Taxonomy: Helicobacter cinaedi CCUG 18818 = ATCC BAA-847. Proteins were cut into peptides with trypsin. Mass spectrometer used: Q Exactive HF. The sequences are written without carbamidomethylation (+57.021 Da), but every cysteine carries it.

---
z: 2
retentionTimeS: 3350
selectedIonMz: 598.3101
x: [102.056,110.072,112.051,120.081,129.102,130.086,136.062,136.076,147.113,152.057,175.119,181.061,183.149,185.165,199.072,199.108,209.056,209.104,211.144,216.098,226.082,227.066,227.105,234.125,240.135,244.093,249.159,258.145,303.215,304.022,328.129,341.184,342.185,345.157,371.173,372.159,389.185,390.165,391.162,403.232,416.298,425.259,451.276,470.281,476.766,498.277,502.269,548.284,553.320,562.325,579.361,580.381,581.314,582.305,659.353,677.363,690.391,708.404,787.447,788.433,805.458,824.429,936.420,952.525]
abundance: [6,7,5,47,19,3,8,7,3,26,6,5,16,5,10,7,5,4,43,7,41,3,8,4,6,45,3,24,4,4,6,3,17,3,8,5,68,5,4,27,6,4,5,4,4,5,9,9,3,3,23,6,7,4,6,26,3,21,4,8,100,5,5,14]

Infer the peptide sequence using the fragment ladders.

The precursor has m/z 598.3101 and charge 2+, which gives a neutral mass of 1194.606 Da.

y ions, from the C-terminus, starting at water plus a proton (19.018):
y1 147.113: +128.095 = K
y2 303.215: +156.102 = R
y3 416.298: +113.083 = L/I
y4 579.361: +163.063 = Y
y5 708.404: +129.043 = E
y6 805.458: +97.054 = P
y7 952.525: +147.067 = F
Last y ion to MH+: 243.09 = possibly D + Q, or E + N, or G + W

b ladder, read from the N-terminal end, beginning with a proton (1.007):
b2 244.093: +243.086 = possibly D + Q, or E + N, or G + W
b3 391.162: +147.069 = F

From these steps alone: {243.086}FPEYLRK. L is written for L/I.

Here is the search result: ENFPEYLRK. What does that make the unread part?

243.086 Da is EN, whose residues add up to 243.086.
Calculated mass 1194.603 Da; observed 1194.606 Da.

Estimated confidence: very high
Interpreted peaks:
  102.056 a1+
  120.081 imm(F)
  129.102 y1-H2O+
  130.086 y1-NH3+
  136.076 imm(Y)
  147.113 y1+
  216.098 a2+
  226.082 b2-H2O+
  227.066 b2-NH3+
  244.093 b2+
  303.215 y2+
  372.159 int. PEY-H2O
  390.165 int. PEY
  391.162 b3+
  403.232 y6++
  416.298 y3+
  476.766 y7++
  579.361 y4+
  659.353 int. PEYLR
  690.391 y5-H2O+
  708.404 y5+
  787.447 y6-H2O+
  788.433 y6-NH3+
  805.458 y6+
  952.525 y7+